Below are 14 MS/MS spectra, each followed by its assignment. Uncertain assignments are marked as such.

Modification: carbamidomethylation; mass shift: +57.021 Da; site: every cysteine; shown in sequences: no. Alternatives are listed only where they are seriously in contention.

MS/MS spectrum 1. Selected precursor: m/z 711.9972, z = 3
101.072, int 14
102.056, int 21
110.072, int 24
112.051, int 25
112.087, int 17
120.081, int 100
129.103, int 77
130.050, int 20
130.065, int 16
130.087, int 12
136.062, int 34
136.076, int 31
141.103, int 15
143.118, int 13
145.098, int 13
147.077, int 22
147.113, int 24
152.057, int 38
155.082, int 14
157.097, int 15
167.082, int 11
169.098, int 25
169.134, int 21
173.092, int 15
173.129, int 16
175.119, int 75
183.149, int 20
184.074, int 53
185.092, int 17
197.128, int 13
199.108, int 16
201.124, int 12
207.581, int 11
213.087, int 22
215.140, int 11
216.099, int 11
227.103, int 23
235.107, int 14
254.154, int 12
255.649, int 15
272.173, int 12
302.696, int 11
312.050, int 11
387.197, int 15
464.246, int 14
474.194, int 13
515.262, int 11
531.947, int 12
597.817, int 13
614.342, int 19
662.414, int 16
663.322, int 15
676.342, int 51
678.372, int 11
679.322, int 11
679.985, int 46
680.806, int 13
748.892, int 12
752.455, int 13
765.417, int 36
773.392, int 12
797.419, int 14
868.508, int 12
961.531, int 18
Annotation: immonium F at 120.081; y1+ at 175.119; y7+ at 765.417; y9+ at 961.531; immonium R-NH3 at 112.087; b2+ at 173.092; b2-H2O+ at 155.082; y4+ at 464.246; a2+ at 145.098; b6-H2O+ at 515.262; y6+ at 678.372
Candidate: ATVGGFPDFNS[Phospho]PVSTLTSTR
Match probability: 0.90
Could also be: -
Precursor mass error: -3.8 ppm
Bond coverage: 6 of 19
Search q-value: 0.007

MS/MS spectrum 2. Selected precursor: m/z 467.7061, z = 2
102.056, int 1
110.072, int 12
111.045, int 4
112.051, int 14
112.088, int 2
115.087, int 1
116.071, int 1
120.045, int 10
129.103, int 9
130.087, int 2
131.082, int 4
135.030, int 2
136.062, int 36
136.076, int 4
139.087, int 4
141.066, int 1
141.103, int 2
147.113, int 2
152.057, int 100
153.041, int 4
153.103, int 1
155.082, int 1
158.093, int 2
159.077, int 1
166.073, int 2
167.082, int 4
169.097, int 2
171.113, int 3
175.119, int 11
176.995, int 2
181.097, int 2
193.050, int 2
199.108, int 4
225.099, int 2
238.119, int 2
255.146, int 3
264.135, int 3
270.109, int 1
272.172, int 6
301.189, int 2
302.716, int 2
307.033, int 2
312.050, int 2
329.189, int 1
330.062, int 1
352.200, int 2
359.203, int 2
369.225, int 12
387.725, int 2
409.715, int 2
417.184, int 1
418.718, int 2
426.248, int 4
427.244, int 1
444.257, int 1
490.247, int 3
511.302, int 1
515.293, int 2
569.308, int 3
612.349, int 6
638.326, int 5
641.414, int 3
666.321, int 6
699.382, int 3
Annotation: y3+ at 369.225; y1+ at 175.119; y2+ at 272.172; y6-H3PO4+ at 638.326; b2+ at 199.108; a2+ at 171.113; y2-NH3+ at 255.146; y5+ at 569.308; immonium R-NH3 at 112.088; y3-NH3+ at 352.200; y1-NH3+ at 158.093; b2-H2O+ at 181.097; precursor-H3PO4++ at 418.718; y7++ at 417.184; immonium E at 102.056
Candidate: TPS[Phospho]AEPPR
Match probability: 0.95
Could also be: T[Phospho]PSAEPPR (confidence 0.05)
The fragments leave the site open.
Precursor mass error: +2.1 ppm
Bond coverage: 6 of 7
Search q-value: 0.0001

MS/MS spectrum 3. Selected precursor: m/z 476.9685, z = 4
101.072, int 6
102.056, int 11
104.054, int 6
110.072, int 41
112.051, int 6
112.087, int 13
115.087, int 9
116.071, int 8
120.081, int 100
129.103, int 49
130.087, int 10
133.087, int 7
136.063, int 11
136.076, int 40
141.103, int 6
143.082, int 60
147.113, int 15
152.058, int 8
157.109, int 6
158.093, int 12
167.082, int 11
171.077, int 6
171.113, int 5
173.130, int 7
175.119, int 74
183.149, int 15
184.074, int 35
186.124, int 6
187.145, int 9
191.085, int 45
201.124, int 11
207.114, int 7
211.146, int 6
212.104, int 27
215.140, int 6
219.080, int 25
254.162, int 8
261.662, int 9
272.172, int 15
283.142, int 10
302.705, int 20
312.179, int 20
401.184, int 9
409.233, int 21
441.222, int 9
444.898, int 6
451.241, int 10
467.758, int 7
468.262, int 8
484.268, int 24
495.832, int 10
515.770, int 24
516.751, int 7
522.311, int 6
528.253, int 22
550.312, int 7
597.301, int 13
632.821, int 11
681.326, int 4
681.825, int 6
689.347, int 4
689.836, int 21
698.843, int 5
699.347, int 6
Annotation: y1+ at 175.119; immonium H at 110.072; y3+ at 409.233; y2+ at 312.179; immonium R-NH3 at 112.087; y1-NH3+ at 158.093; immonium E at 102.056; y4++ at 261.662; y4+ at 522.311; y1-H2O+ at 157.109
Candidate: RAS[Phospho]S[Phospho]LIENGHSAIPHR
Match probability: 0.55
Could also be: RAS[Phospho]SLIENGHS[Phospho]AIPHR (confidence 0.20); RASS[Phospho]LIENGHS[Phospho]AIPHR (confidence 0.15)
The fragments leave the site open.

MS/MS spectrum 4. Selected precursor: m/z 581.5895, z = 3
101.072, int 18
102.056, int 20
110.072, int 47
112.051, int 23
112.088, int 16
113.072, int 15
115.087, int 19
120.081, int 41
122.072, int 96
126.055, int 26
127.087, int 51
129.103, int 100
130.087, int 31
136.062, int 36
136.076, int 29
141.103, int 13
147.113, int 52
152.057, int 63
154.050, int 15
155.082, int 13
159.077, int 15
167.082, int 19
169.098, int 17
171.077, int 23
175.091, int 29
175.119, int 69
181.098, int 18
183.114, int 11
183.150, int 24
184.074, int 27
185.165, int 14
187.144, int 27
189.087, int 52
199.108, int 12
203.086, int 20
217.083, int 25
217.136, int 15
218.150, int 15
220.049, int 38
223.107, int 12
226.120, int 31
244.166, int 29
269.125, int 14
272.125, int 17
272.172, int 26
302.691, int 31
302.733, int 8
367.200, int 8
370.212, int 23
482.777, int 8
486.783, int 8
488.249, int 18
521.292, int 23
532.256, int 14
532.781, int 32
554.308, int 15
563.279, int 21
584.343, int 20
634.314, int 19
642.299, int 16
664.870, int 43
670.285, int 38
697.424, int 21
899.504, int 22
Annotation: y1-H2O+ at 129.103; y1+ at 147.113; immonium F at 120.081; b6-H3PO4+ at 670.285; y1-NH3+ at 130.087; y6+ at 563.279; immonium E at 102.056; y7+ at 634.314; y10++ at 488.249; immonium R-NH3 at 112.088
Candidate: SRNNS[Phospho]EPPFASGANSK
Match probability: 0.55
Could also be: S[Phospho]RNNSEPPFASGANSK (confidence 0.35)
The fragments leave the site open.

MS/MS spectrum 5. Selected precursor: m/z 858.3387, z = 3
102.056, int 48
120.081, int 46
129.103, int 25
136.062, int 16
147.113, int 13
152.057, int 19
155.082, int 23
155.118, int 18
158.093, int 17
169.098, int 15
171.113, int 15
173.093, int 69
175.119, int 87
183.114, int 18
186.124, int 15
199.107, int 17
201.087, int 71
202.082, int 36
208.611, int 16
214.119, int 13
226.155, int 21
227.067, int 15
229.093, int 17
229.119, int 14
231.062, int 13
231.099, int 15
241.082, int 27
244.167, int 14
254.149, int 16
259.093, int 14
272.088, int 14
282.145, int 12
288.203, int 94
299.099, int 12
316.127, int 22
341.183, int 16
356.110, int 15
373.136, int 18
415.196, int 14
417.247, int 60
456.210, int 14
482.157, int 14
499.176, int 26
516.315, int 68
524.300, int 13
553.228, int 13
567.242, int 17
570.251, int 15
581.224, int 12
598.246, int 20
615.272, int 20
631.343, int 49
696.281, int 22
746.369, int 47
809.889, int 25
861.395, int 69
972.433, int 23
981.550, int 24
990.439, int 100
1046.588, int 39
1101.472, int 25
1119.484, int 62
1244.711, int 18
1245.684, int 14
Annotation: y8+ at 990.439; y2+ at 288.203; y1+ at 175.119; b2+ at 201.087; y7+ at 861.395; a2+ at 173.093; y4+ at 516.315; y9+ at 1119.484; y3+ at 417.247; y5+ at 631.343; immonium E at 102.056; y6+ at 746.369; int(SN) at 202.082; int(EE-H2O) at 241.082; b5-NH3+ at 499.176; y9-H2O+ at 1101.472; y8-H2O+ at 972.433; int(SNN) at 316.127; b6+ at 615.272; b6-NH3+ at 598.246; y1-NH3+ at 158.093; int(NN) at 229.093; int(NV-CO) at 186.124; int(EE-CO) at 231.099; int(SNNV) at 415.196; int(EE) at 259.093; int(VE) at 229.119; int(NV) at 214.119; int(DD) at 231.062
Candidate: AESNNVEEDDAS[Phospho]LEEDDDVELR
Match probability: 0.99
Could also be: -
Precursor mass error: -1.2 ppm
Bond coverage: 11 of 21

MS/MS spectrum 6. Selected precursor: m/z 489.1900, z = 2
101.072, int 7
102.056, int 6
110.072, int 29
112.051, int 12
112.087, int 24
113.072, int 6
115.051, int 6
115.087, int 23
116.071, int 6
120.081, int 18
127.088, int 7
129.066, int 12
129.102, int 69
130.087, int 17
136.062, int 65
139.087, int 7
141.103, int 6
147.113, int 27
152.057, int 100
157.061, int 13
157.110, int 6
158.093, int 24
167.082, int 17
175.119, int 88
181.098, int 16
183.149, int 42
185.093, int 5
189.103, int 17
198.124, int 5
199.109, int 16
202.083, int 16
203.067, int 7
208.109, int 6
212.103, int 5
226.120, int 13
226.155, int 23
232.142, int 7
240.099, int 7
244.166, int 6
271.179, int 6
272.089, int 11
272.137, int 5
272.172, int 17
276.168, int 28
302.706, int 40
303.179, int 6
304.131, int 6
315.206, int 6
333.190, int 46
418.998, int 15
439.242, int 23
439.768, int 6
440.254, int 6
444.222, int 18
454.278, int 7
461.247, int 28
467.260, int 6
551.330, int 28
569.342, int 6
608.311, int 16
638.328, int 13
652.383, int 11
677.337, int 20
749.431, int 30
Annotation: y1+ at 175.119; y3+ at 333.190; y4+ at 461.247; y2+ at 276.168; immonium R-NH3 at 112.087; y1-NH3+ at 158.093; y6-H3PO4+ at 677.337; immonium F at 120.081; y4-NH3+ at 444.222; y5+ at 608.311; b3-H3PO4+ at 272.089; b2+ at 203.067; immonium Q at 101.072; y1-H2O+ at 157.110
Candidate: SDS[Phospho]FQGTR
Match probability: 0.98
Could also be: -
Precursor mass error: +0.3 ppm
Bond coverage: 6 of 7
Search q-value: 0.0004

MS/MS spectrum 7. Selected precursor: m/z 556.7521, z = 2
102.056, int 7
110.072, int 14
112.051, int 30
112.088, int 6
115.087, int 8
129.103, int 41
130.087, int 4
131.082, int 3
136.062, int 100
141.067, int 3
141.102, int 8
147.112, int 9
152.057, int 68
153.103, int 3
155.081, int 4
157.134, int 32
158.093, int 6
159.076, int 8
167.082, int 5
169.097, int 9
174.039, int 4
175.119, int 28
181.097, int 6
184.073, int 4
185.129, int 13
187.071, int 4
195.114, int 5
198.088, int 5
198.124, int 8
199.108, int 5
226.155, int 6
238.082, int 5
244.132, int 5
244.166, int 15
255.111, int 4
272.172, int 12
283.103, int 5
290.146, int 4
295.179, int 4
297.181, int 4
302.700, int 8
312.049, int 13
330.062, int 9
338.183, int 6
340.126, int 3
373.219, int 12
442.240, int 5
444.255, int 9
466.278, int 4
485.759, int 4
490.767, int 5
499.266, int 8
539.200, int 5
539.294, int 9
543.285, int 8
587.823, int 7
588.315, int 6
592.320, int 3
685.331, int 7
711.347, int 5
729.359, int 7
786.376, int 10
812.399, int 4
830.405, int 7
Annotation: a2+ at 157.134; y1+ at 175.119; b2+ at 185.129; y3+ at 373.219; y5-H3PO4+ at 543.285; y7-H3PO4+ at 729.359; y8-H3PO4+ at 830.405; immonium E at 102.056; immonium R-NH3 at 112.088; y1-NH3+ at 158.093; y4-H3PO4+ at 442.240
Candidate: ALTGETS[Phospho]PTR
Match probability: 0.90
Could also be: -
Precursor mass error: -1.3 ppm
Bond coverage: 3 of 9

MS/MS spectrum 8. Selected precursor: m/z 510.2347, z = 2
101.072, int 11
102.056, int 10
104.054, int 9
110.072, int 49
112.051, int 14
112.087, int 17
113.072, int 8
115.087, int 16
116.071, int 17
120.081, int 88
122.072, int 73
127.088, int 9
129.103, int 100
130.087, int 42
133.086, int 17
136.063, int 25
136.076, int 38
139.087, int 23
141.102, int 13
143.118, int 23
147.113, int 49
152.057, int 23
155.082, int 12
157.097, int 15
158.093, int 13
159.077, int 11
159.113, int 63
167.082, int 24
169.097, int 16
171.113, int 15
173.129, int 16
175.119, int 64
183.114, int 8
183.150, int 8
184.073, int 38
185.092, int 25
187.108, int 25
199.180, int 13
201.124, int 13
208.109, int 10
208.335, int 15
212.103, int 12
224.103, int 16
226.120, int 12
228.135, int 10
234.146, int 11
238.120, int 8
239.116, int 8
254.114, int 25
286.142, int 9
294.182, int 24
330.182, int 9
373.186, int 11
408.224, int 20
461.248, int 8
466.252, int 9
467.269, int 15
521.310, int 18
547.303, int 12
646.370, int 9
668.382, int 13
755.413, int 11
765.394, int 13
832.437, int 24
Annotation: y1-H2O+ at 129.103; immonium F at 120.081; y1+ at 147.113; y1-NH3+ at 130.087; b3-H3PO4+ at 254.114; b2-H3PO4+ at 167.082; y2+ at 294.182; y3+ at 408.224; y4+ at 521.310; y5+ at 668.382; y6+ at 755.413; precursor-H3PO4++ at 461.248
Candidate: S[Phospho]PSFLNFK
Match probability: 0.98
Could also be: -
Precursor mass error: +2.3 ppm
Bond coverage: 6 of 7
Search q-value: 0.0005

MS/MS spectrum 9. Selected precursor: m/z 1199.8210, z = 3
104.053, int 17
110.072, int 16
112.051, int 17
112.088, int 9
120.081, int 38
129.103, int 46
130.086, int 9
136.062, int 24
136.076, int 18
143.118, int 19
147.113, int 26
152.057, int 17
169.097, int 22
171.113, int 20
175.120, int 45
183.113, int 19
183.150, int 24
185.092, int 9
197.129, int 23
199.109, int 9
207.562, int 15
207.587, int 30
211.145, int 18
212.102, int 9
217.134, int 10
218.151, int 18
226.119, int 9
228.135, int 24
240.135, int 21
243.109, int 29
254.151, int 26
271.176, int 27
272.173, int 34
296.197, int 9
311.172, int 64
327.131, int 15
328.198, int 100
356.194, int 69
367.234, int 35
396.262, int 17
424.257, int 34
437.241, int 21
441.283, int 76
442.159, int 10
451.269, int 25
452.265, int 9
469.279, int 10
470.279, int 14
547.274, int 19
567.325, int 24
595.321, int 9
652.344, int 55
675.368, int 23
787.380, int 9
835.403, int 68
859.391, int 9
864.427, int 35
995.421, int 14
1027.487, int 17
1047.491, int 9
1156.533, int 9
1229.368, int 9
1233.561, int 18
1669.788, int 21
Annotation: y6+ at 652.344; y1+ at 175.120; y8+ at 864.427; immonium Y at 136.076; y9+ at 1027.487; immonium R-NH3 at 112.088; y5+ at 595.321; y10+ at 1156.533
Candidate: RKPTS[Phospho]ADSEDEDEDDDDGGLTIEYPDGPPPER
Match probability: 0.25
Could also be: RKPTSADS[Phospho]EDEDEDDDDGGLTIEYPDGPPPER (confidence 0.20); RKPT[Phospho]SADSEDEDEDDDDGGLTIEYPDGPPPER (confidence 0.15)
The fragments leave the site open.

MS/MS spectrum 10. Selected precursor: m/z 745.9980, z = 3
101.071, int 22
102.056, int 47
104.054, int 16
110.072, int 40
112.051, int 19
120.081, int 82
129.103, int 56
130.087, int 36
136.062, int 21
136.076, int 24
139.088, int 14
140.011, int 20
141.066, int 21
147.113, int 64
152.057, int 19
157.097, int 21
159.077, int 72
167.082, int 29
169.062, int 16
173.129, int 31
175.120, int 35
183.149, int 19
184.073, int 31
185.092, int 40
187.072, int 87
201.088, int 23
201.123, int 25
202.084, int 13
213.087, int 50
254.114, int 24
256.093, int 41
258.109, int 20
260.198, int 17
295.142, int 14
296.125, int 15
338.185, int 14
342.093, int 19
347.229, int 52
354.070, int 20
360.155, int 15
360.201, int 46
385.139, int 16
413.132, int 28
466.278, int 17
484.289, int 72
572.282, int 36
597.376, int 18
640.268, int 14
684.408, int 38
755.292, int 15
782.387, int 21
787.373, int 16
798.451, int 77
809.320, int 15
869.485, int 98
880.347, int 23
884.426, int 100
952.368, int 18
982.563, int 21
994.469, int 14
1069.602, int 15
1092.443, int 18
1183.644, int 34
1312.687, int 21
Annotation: y18-H2O++ at 884.426; y8+ at 869.485; b2+ at 187.072; y7+ at 798.451; a2+ at 159.077; y4+ at 484.289; y1+ at 147.113; y1-H2O+ at 129.103; y3+ at 347.229; immonium E at 102.056; b3-H3PO4+ at 256.093; immonium H at 110.072; int(PS) at 185.092; y6+ at 684.408; y1-NH3+ at 130.087; y12+ at 1183.644; int(NS-H2O) at 184.073; int(SL-CO) at 173.129; int(PS-H2O) at 167.082; int(SL) at 201.123; int(AE) at 201.088; y13+ at 1312.687; int(PS-CO) at 157.097; y9+ at 982.563; b3+ at 354.070; int(DAA) at 258.109; y5+ at 597.376; y4-H2O+ at 466.278; y2+ at 260.198; b2-H2O+ at 169.062; y10+ at 1069.602; b8-H3PO4+ at 755.292; int(SIH) at 338.185; int(NS) at 202.084
Candidate: DAS[Phospho]PSEDAAEGGSLANSIHSLK
Match probability: 0.85
Could also be: DASPS[Phospho]EDAAEGGSLANSIHSLK (confidence 0.10)
The fragments leave the site open.
Precursor mass error: +1.3 ppm
Bond coverage: 14 of 21
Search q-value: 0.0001

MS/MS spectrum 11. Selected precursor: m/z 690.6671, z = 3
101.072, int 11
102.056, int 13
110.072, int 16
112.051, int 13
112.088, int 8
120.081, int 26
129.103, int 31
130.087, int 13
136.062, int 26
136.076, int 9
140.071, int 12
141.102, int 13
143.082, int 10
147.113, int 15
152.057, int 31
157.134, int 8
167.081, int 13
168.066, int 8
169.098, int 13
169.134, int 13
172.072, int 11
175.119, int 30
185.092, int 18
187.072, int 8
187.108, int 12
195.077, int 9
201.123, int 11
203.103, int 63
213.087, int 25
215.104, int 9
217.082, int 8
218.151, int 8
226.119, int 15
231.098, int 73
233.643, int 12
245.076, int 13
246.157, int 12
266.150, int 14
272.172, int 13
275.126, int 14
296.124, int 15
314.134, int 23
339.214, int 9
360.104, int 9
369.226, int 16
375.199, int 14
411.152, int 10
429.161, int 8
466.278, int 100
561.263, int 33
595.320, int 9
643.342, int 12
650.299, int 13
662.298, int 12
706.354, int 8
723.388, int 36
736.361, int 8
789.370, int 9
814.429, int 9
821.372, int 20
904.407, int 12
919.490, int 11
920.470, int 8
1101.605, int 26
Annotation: y4+ at 466.278; b2+ at 231.098; a2+ at 203.103; y1+ at 175.119; y10-H3PO4+ at 1101.605; b2-H2O+ at 213.087; int(PDT) at 314.134; y3+ at 369.226; int(PDT-H2O) at 296.124; y2+ at 272.172; immonium E at 102.056; y4++ at 233.643; immonium Q at 101.072; y5+ at 595.320; int(DPDT) at 429.161; y6-NH3+ at 706.354; immonium R-NH3 at 112.088
Candidate: TEVDPDTIIS[Phospho]PVQEPPPR
Match probability: 0.98
Could also be: -
Precursor mass error: +3.7 ppm
Bond coverage: 6 of 17
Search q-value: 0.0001

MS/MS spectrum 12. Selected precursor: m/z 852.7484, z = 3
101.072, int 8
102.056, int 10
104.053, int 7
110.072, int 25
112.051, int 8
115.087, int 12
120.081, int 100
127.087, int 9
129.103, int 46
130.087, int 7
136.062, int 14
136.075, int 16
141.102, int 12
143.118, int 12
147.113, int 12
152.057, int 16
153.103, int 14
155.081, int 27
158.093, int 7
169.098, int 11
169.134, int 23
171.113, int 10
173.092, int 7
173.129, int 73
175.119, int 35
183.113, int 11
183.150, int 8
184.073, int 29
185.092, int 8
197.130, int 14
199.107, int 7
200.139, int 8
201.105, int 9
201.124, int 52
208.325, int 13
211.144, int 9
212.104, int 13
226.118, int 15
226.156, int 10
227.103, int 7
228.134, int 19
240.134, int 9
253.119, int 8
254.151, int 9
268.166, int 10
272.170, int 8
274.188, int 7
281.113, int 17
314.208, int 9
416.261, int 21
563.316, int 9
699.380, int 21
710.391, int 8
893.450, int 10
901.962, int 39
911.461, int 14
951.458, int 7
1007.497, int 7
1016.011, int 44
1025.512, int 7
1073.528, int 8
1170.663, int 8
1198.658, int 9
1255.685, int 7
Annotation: a2+ at 173.129; b2+ at 201.124; y18-H3PO4++ at 1016.011; y16-H3PO4++ at 901.962; y1+ at 175.119; immonium H at 110.072; y3+ at 416.261; y6+ at 699.380; b2-H2O+ at 183.113; immonium E at 102.056; b3+ at 314.208; immonium Q at 101.072; immonium M at 104.053; y1-NH3+ at 158.093
Candidate: SILNPMPSSEIHREVS[Phospho]PADQLR
Match probability: 0.75
Could also be: SILNPMPS[Phospho]SEIHREVSPADQLR (confidence 0.05); SILNPMPSS[Phospho]EIHREVSPADQLR (confidence 0.05)
The fragments leave the site open.

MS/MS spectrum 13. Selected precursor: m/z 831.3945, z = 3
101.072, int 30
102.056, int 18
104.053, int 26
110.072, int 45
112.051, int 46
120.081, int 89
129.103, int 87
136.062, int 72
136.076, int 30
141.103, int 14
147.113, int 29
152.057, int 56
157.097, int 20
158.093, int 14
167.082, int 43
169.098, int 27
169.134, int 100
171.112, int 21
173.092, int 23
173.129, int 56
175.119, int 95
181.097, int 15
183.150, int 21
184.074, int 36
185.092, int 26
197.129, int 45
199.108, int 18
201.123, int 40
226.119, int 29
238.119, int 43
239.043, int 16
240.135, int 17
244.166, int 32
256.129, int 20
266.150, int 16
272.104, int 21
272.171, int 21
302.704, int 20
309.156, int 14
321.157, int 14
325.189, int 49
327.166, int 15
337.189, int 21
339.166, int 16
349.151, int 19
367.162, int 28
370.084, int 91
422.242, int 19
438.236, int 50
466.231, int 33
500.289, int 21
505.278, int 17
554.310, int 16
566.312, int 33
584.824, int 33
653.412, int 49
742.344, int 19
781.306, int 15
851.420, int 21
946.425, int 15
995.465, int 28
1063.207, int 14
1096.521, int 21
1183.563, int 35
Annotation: y1+ at 175.119; immonium F at 120.081; a5+ at 438.236; y11+ at 1183.563; y4+ at 566.312; b5+ at 466.231; immonium Q at 101.072; b4+ at 367.162; y9+ at 995.465; y7+ at 851.420; y10+ at 1096.521; b4-H2O+ at 349.151; a4+ at 339.166; y1-NH3+ at 158.093
Candidate: [Gln->pyro-Glu]-QASPVQPVAS[Phospho]PALSTGSGNNPFFR
Match probability: 0.80
Could also be: [Gln->pyro-Glu]-QASPVQPVASPALS[Phospho]TGSGNNPFFR (confidence 0.05)
The fragments leave the site open.

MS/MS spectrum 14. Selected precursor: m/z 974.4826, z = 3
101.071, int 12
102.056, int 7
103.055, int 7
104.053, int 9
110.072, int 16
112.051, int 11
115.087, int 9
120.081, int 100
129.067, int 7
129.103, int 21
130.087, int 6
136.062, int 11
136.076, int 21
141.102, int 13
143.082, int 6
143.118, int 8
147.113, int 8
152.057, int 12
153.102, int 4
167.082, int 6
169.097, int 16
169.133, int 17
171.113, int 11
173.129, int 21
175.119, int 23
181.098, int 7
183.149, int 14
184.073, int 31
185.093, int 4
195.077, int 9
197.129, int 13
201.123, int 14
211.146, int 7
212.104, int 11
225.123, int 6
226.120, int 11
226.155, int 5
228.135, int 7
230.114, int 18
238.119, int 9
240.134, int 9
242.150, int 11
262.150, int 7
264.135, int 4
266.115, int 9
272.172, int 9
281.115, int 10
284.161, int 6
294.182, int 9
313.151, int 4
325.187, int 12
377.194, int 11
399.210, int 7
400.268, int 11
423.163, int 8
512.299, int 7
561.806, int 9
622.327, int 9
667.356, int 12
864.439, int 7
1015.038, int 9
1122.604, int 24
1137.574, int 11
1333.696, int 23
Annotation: y12+ at 1333.696; y1-H2O+ at 129.103; immonium Y at 136.076; b3-H3PO4+ at 325.187; y12++ at 667.356; immonium Q at 101.071; b2+ at 242.150; y10+ at 1137.574; y3+ at 400.268; y19++ at 1015.038; immonium M at 104.053; y1+ at 147.113; b3+ at 423.163; b2-NH3+ at 225.123; y1-NH3+ at 130.087; y2-H2O+ at 226.155
Candidate: LQT[Phospho]PSANTPPVLTGMPVSGMAYLDRPK
Match probability: 0.75
Could also be: LQTPSANT[Phospho]PPVLTGMPVSGMAYLDRPK (confidence 0.10)
The fragments leave the site open.

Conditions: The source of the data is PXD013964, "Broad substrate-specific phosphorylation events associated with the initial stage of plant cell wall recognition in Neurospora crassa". The analysed material came from Neurospora crassa. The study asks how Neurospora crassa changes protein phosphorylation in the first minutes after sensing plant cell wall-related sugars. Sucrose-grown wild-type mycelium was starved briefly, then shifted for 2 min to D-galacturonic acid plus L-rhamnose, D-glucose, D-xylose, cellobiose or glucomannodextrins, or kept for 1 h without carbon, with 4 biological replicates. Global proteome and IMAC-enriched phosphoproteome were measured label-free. Digestion: trypsin. Acquired on Q Exactive.